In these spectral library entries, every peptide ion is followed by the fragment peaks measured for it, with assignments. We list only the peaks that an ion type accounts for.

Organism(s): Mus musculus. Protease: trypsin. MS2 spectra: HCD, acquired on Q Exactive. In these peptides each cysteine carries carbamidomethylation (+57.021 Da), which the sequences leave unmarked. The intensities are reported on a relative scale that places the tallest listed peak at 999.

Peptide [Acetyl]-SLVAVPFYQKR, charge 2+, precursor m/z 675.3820
m/z 175.118 (28) (y1);
m/z 225.123 (162) (b2-H2O);
m/z 243.133 (218) (b2);
m/z 314.207 (40) (a3);
m/z 342.201 (433) (b3);
m/z 413.239 (614) (b4);
m/z 419.731 (126) (y6^2+);
m/z 469.267 (39) (y7^2+);
m/z 838.455 (999) (y6);
m/z 937.533 (163) (y7);
m/z 1008.562 (356) (y8);
m/z 1107.620 (33) (y9)
ID confidence: secure